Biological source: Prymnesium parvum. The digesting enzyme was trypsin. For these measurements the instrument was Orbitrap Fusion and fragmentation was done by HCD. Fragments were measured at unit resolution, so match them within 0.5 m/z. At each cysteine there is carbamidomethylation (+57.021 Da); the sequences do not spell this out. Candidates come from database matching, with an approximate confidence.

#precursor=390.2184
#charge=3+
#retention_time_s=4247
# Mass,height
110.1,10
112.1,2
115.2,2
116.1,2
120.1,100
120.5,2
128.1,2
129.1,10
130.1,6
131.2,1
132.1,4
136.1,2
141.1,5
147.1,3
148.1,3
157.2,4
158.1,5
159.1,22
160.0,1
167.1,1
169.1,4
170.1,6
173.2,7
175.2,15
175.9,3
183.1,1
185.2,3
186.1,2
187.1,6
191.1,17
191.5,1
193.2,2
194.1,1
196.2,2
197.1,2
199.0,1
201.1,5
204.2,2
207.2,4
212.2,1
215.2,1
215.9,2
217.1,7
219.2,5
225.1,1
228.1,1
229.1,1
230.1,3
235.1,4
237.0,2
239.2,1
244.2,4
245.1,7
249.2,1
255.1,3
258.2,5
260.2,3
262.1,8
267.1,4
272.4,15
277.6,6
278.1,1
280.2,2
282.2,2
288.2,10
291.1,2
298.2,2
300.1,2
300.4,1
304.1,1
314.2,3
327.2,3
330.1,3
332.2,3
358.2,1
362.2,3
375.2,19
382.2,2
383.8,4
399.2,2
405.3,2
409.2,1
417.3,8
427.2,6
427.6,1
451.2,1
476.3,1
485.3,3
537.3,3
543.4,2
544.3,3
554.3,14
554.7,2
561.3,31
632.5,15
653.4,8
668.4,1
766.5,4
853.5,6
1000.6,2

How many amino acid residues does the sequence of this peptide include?
10 amino acid residues.

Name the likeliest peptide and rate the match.
APFSLVHELR
Confidence: 99%

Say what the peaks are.
110.1 Imm-H
120.1 Imm-F
141.1 a2
158.1 y1-NH3
159.1 b3^2+
169.1 b2
175.2 y1
288.2 y2
383.8 y6^2+
417.3 y3
537.3 y4-NH3
554.3 y4
653.4 y5
766.5 y6
853.5 y7